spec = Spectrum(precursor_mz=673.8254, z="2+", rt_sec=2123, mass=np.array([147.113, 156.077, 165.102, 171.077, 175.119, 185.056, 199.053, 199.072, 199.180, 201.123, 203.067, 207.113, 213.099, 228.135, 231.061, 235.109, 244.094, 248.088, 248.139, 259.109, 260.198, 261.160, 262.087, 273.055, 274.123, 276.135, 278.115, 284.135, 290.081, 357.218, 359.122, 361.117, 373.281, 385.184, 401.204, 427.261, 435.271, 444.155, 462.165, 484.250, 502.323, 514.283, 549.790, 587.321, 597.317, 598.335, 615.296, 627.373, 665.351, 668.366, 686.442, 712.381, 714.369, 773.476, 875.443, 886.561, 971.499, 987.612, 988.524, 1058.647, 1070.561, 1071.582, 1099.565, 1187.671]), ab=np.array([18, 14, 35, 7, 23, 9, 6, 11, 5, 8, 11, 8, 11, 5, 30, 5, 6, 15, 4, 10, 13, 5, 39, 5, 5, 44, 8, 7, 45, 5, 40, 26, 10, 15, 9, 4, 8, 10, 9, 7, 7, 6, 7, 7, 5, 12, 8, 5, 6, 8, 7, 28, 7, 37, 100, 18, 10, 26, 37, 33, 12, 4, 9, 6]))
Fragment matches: y1 (175.119) | a2 (203.067) | b2 (231.061) | b3 (359.122) | y3 (435.271) | y4 (598.335) | y5 (712.381) | y6 (875.443) | y7-NH3 (971.499) | y7 (988.524) | y8-NH3 (1099.565)
Assignment: DDQIYNYFLR - near certain, 99%
Modifications: none
Molecular formula: C62H87N15O19
Theoretical neutral mass: 1345.6303 Da
Precursor mass error: +4.4 ppm
Share of listed intensity explained: 32%
Stretches of unproven order: F8-L9

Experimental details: Sample details: organism: Plasmodium falciparum; strain: NF54; extract: streptavidin pull-down of biotinylated proteins; method: nanoLC-MS/MS Orbitrap Exploris 480 DDA positive mode. Digestion of the proteins employed trypsin. Fragmentation used: HCD.